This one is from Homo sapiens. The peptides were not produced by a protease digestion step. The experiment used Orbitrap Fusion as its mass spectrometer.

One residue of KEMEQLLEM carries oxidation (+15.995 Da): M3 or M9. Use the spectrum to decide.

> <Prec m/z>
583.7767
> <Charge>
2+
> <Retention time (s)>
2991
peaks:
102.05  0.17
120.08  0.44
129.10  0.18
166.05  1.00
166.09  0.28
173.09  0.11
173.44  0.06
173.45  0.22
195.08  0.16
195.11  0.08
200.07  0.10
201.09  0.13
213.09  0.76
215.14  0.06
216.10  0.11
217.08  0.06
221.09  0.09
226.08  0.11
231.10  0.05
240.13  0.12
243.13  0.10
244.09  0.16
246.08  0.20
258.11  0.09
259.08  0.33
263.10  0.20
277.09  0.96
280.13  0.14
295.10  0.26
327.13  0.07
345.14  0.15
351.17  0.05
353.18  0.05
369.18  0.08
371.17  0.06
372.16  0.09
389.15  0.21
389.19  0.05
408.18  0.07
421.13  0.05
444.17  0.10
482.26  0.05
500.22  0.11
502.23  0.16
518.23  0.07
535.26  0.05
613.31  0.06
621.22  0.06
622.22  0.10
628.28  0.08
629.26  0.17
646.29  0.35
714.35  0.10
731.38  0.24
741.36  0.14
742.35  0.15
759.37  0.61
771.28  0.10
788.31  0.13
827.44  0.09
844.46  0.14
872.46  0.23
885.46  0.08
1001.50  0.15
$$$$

y1 at 166.05, b5 at 646.29 and b6 at 759.37 will fit M9 but will not fit M3. Site assignment: M9 (KEMEQLLEM(+15.99)).

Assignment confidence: 99%
Marked peaks: imm(E) 102.05, y1 166.05, int(LE-CO) 215.14, y2-CH4SO 231.10, b2-H2O 240.13, int(LE) 243.13, int(EQ) 258.11, y2-H2O 277.09, y2 295.10, b3-H2O 371.17, b3-NH3 372.16, int(MEQ) 389.15, b3 389.19, y3 408.18, b4-H2O 500.22, int(MEQL) 502.23, b4 518.23, b5-H2O 628.28, b5-NH3 629.26, b5 646.29, a6 731.38, b6-H2O 741.36, b6-NH3 742.35, b6 759.37, a7 844.46, b7 872.46, b8 1001.50